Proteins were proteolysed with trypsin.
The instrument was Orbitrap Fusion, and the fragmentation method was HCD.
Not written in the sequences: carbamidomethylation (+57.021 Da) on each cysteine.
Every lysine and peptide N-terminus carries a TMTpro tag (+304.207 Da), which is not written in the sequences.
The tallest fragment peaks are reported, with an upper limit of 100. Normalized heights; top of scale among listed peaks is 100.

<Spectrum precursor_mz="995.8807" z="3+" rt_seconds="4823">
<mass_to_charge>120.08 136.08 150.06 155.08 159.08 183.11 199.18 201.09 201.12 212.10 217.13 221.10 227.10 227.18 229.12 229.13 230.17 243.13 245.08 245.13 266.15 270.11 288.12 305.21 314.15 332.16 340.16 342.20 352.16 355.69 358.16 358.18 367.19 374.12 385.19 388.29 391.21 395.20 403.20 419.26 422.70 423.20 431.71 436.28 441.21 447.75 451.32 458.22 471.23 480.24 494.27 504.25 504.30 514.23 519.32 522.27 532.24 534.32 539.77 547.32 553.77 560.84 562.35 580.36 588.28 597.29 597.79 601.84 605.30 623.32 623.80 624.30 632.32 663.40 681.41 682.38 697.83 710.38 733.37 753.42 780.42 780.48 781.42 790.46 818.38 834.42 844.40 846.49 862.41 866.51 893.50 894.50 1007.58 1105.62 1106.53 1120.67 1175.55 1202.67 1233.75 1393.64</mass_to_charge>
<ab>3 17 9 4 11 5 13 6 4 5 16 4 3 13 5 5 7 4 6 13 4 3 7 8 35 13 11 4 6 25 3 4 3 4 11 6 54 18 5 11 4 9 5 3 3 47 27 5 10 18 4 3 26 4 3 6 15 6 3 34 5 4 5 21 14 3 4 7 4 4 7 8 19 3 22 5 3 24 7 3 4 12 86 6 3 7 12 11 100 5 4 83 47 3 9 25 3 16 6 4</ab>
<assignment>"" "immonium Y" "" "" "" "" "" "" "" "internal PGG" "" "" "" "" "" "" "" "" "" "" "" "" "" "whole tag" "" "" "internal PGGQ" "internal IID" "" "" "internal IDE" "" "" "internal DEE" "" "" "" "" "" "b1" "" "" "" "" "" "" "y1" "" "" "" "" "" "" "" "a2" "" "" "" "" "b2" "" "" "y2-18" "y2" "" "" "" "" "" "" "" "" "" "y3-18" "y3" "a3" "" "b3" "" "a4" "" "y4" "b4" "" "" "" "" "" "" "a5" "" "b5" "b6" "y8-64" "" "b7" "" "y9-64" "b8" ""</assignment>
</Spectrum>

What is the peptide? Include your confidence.
NQYALLLIIDEEPGGQM(ox)VTEK
Confidence in the match: 0.90